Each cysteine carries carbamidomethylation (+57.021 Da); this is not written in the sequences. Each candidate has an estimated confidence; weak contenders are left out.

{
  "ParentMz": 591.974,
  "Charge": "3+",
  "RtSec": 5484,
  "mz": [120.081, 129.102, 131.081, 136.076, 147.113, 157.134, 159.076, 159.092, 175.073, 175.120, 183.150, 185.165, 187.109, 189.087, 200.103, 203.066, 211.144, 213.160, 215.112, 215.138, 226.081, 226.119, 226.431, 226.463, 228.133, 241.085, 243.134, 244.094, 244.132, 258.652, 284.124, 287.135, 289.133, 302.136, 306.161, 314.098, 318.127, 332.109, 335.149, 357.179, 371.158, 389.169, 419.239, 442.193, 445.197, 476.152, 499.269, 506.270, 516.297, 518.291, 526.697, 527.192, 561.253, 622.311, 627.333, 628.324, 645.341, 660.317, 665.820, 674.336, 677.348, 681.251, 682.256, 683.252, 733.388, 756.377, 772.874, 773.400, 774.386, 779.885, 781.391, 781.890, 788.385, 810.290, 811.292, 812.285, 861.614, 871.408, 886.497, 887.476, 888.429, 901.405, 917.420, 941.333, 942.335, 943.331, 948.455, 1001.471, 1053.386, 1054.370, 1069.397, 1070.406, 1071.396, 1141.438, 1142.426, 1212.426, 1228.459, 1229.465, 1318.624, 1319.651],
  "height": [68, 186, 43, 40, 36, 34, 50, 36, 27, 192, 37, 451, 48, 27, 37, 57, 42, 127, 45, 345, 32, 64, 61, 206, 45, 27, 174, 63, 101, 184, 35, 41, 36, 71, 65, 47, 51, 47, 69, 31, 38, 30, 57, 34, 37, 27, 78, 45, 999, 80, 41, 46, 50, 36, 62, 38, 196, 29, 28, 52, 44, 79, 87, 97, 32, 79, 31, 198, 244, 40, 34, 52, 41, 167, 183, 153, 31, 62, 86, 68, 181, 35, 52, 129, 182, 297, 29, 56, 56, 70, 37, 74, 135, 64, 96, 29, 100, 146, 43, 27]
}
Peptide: LVDKSTELNEEPLMR
Probability correct: 99%
Mods: none; Elemental formula: C75H128N20O27S; Explained intensity: 39%; Bond coverage: 10 of 14; Source protein: Collagen alpha-3(VI) chain (COL6A3, P12111); Position in protein: 2797-2811; Precursor neutral mass: 1772.900 Da
Explained peaks: 175.120 y1+; 306.161 y2+; 419.239 y3+; 516.297 y4+; 258.652 y4++; 645.341 y5+; 774.386 y6+; 888.429 y7+; 1318.624 y11+; 781.391 y13++; 213.160 b2+; 773.400 b7+; 886.497 b8+; 289.133 y2-NH3+; 499.269 y4-NH3+; 628.324 y5-NH3+; 871.408 y7-NH3+; 772.874 y13-NH3++; 627.333 b6-NH3+; 756.377 b7-NH3+; 185.165 a2+; 357.179 int. ELN; 781.890 y13++ isotope

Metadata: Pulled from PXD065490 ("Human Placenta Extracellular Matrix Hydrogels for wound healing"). Sample: Homo sapiens. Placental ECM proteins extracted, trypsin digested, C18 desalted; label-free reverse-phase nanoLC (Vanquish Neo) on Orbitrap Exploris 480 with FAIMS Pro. The sample: material: decellularized placental extracellular matrix. The proteins were cleaved with trypsin. MS used: Orbitrap Exploris 480.